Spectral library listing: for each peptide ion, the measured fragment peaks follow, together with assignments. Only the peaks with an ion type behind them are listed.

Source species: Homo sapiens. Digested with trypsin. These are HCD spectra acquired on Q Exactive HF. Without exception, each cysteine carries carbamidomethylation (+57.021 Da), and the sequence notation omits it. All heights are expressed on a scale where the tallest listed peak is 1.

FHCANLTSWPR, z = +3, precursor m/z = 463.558
110.072: 0.09 "immonium H"; 120.081: 1.00 "immonium F"; 158.093: 0.09 "y1-NH3"; 159.092: 0.34 "immonium W"; 175.119: 0.35 "y1"; 255.146: 0.04 "y2-NH3"; 272.171: 0.08 "y2"; 285.134: 0.08 "b2";
445.166: 0.03 "b3"; 458.250: 0.07 "y3"; 544.251: 0.03 "y9-NH3^2+"; 545.284: 0.22 "y4"; 630.249: 0.07 "b5"; 646.328: 0.11 "y5"; 931.414: 0.05 "b8"
Assignment confidence: 0.99

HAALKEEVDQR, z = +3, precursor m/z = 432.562
101.072: 0.09 "immonium Q"; 102.056: 0.26 "immonium E"; 110.072: 0.84 "immonium H"; 112.087: 0.07 "immonium R-NH3"; 158.093: 0.87 "y1-NH3"; 175.119: 1.00 "y1"; 209.103: 0.12 "b2"; 280.140: 0.14 "b3";
303.177: 0.36 "y2"; 325.688: 0.07 "b6^2+"; 363.198: 0.07 "y9^3+"; 393.223: 0.11 "b4"; 418.204: 0.08 "y3"; 517.273: 0.09 "y4"; 633.332: 0.11 "b6-NH3"; 775.358: 0.09 "y6"
Assignment confidence: 0.99

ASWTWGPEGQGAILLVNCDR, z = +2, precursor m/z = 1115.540
159.092: 0.43 "immonium W"; 175.119: 0.27 "y1"; 288.133: 0.18 "int WT"; 290.146: 0.19 "y2"; 327.145: 0.17 "b3-H2O"; 345.154: 0.19 "b3"; 428.189: 0.26 "b4-H2O"; 446.203: 0.31 "b4";
564.219: 0.62 "y4"; 614.266: 0.23 "b5-H2O"; 663.289: 0.38 "y5"; 671.293: 0.23 "b6-H2O"; 776.369: 0.41 "y6"; 889.447: 0.51 "y7"; 1002.530: 0.17 "y8"; 1130.598: 0.50 "y10";
1315.672: 0.23 "y12"; 1541.770: 0.61 "y14"; 1598.780: 1.00 "y15"
Assignment confidence: 0.99